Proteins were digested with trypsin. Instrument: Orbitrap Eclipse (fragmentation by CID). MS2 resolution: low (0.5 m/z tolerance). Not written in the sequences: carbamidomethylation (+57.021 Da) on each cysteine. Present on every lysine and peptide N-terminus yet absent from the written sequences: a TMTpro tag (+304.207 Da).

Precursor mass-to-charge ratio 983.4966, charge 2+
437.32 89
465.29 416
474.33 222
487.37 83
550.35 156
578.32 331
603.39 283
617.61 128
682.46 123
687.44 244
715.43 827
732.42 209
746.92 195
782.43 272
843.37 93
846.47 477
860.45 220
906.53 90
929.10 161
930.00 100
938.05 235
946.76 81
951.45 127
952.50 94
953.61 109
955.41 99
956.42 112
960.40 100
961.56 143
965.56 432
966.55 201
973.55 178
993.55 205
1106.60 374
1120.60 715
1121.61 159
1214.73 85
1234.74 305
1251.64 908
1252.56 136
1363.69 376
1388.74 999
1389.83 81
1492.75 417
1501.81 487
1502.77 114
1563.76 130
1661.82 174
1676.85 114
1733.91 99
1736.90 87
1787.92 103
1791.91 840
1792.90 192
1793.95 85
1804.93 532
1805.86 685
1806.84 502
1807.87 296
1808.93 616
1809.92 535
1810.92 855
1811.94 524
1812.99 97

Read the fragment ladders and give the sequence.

Precursor at m/z 983.4966 and 2+, hence neutral mass 1964.979 Da.

y ladder (C-terminus first), start = water + proton (19.018):
y(n) 474.33: +455.31 = an unresolved gap
y(n) 603.39: +129.06 = E
y(n) 732.42: +129.03 = E
y(n) 860.45: +128.03 = Q
y(n) 973.55: +113.10 = L/I
y(n) 1120.60: +147.05 = F
y(n) 1251.64: +131.04 = M
y(n) 1388.74: +137.10 = H
y(n) 1501.81: +113.07 = L/I
Gap from the last y ion to MH+: 464.18 = C(+57.02) with the terminal +304.21

In the b series, reading runs from the N-terminus and begins at a proton (1.007):
b1 465.29: +464.28 = C(+57.02) with the terminal +304.21
b2 578.32: +113.03 = L/I
b3 715.43: +137.11 = H
b4 846.47: +131.04 = M
b5 993.55: +147.08 = F
b6 1106.60: +113.05 = L/I
b7 1234.74: +128.14 = Q
b8 1363.69: +128.95 = E
b9 1492.75: +129.06 = E
b10 1563.76: +71.01 = A
b11 1676.85: +113.09 = L/I
b12 1791.91: +115.06 = D
What is left from the last b ion to MH+ less water: 156.07 = R

Spectrum assigned to CLHMFLQEEAIDR (calc. 1964.977 Da). The mass differences alone cannot distinguish L from I.

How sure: very strong, 99%
Assigned peaks: 437.32 [a1+] | 465.29 [b1+] | 474.33 [y4+] | 487.37 [y8++] | 550.35 [a2+] | 578.32 [b2+] | 603.39 [y5+] | 682.46 [b8++] | 687.44 [a3+] | 715.43 [b3+] | 732.42 [y6+] | 746.92 [b9++] | 782.43 [b10++] | 843.37 [y7-NH3+] | 846.47 [b4+] | 860.45 [y7+] | 956.42 [y8-NH3+] | 965.56 [a5+] | 973.55 [y8+] | 993.55 [b5+] | 1106.60 [b6+] | 1120.60 [y9+] | 1121.61 [y9+ 13C] | 1234.74 [b7+] | 1251.64 [y10+] | 1252.56 [y10+ 13C] | 1363.69 [b8+] | 1388.74 [y11+] | 1389.83 [y11+ 13C] | 1492.75 [b9+] | 1501.81 [y12+] | 1502.77 [y12+ 13C] | 1563.76 [b10+] | 1676.85 [b11+] | 1791.91 [b12+] | 1792.90 [b12+ 13C]